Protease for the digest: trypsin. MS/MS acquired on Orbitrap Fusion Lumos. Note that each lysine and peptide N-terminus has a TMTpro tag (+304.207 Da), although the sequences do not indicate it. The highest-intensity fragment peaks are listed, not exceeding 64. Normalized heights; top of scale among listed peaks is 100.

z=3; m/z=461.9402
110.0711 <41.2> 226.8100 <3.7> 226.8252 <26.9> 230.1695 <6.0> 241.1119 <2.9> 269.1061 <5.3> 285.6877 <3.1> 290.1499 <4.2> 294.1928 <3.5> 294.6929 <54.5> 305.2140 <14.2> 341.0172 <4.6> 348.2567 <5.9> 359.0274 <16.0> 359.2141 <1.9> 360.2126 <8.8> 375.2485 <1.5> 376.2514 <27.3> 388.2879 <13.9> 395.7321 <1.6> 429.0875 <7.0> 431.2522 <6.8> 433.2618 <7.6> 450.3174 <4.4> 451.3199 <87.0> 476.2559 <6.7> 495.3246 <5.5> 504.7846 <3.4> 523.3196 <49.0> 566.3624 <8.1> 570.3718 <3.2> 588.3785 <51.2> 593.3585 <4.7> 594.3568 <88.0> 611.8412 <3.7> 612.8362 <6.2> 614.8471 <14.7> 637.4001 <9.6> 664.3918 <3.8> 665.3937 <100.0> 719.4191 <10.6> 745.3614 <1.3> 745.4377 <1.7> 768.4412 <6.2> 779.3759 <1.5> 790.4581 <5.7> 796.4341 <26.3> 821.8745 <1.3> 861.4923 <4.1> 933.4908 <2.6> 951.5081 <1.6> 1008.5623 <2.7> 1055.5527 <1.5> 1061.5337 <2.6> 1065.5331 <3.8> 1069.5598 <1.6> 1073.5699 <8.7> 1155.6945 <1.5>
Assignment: AFAAMHK
Posterior probability: 99%
Modified residues: only the fixed ones
Elemental formula: C51[13C]14H104N12[15N]4O14S
Calculated mass: 1382.7990 Da
Matched intensity: 79%
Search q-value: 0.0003
Observed mass: 1382.799 Da
Explained peaks:
110.0711 <41.2>[immonium H] 226.8100 <3.7>[n/a] 226.8252 <26.9>[n/a] 230.1695 <6.0>[n/a] 241.1119 <2.9>[MH-CO internal] 269.1061 <5.3>[MH internal] 285.6877 <3.1>[n/a] 290.1499 <4.2>[FAA internal] 294.1928 <3.5>[n/a] 294.6929 <54.5>[y(2)++] 305.2140 <14.2>[whole tag] 341.0172 <4.6>[n/a] 348.2567 <5.9>[a(1)] 359.0274 <16.0>[n/a] 359.2141 <1.9>[n/a] 360.2126 <8.8>[y(3)++] 375.2485 <1.5>[n/a] 376.2514 <27.3>[b(1)] 388.2879 <13.9>[n/a] 395.7321 <1.6>[y(4)++] 429.0875 <7.0>[n/a] 431.2522 <6.8>[y(5)++] 433.2618 <7.6>[n/a] 450.3174 <4.4>[n/a] 451.3199 <87.0>[y(1)] 476.2559 <6.7>[n/a] 495.3246 <5.5>[a(2)] 504.7846 <3.4>[y(6)++] 523.3196 <49.0>[b(2)] 566.3624 <8.1>[a(3)] 570.3718 <3.2>[y(2)-H2O] 588.3785 <51.2>[y(2)] 593.3585 <4.7>[n/a] 594.3568 <88.0>[b(3)] 611.8412 <3.7>[n/a] 612.8362 <6.2>[n/a] 614.8471 <14.7>[n/a] 637.4001 <9.6>[a(4)] 664.3918 <3.8>[n/a] 665.3937 <100.0>[b(4)] 719.4191 <10.6>[y(3)] 745.3614 <1.3>[n/a] 745.4377 <1.7>[n/a] 768.4412 <6.2>[a(5)] 779.3759 <1.5>[n/a] 790.4581 <5.7>[y(4)] 796.4341 <26.3>[b(5)] 821.8745 <1.3>[n/a] 861.4923 <4.1>[y(5)] 933.4908 <2.6>[b(6)] 951.5081 <1.6>[n/a] 1008.5623 <2.7>[y(6)] 1055.5527 <1.5>[n/a] 1061.5337 <2.6>[n/a] 1065.5331 <3.8>[n/a] 1069.5598 <1.6>[n/a] 1073.5699 <8.7>[n/a] 1155.6945 <1.5>[n/a]